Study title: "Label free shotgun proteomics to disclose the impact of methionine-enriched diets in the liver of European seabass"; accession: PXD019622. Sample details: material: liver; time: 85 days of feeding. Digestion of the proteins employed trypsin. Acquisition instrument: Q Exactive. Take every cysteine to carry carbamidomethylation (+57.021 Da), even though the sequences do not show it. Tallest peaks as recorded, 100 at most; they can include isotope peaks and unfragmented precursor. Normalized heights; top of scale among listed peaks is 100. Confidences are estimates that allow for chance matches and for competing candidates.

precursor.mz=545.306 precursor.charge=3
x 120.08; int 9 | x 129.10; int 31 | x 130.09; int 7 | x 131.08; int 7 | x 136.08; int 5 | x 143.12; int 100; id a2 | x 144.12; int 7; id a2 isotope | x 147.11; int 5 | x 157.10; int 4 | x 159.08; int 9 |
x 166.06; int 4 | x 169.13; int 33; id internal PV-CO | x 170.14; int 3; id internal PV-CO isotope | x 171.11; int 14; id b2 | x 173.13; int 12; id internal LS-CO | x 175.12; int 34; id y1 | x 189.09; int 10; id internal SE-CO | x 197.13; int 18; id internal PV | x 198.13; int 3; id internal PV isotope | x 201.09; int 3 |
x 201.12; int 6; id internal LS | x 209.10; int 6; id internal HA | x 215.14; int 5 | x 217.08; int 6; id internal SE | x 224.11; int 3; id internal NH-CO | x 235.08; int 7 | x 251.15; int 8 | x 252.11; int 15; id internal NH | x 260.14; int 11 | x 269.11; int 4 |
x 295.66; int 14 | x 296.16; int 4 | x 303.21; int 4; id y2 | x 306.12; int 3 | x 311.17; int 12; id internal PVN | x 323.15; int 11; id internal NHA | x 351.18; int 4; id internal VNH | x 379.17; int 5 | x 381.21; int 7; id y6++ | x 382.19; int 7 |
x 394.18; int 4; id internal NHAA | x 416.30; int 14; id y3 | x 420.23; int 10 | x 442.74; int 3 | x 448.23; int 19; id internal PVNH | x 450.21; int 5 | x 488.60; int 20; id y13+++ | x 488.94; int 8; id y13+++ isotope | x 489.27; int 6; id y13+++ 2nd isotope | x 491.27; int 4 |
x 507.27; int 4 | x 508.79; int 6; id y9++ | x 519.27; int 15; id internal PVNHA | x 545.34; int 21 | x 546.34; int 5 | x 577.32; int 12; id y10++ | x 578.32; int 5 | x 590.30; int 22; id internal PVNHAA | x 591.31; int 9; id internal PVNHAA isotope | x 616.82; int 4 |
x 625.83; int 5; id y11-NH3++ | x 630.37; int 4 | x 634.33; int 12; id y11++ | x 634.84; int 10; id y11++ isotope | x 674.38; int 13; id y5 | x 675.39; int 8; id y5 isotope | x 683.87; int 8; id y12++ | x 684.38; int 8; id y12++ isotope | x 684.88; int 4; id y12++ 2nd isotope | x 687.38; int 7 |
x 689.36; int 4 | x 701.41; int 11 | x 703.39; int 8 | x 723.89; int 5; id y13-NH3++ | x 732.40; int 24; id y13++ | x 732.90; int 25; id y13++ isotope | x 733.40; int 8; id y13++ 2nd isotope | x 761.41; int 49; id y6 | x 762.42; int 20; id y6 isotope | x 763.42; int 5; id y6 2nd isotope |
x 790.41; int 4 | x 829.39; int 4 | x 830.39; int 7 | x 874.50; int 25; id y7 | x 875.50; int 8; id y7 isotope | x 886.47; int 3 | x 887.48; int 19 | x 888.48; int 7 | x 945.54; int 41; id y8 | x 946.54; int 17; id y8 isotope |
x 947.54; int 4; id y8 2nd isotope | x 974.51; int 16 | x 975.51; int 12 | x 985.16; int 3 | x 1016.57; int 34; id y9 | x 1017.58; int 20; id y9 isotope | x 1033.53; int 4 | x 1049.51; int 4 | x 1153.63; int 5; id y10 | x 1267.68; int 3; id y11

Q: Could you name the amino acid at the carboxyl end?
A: That is arginine (R).

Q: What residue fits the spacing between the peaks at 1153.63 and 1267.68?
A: They sit 114.05 apart, and that matches asparagine (N) (residue mass 114.04).

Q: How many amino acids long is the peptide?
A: Length: 15 residues.

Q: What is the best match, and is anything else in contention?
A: GLPVNHAALSEELKR
Probability: 99%
Competing matches: none found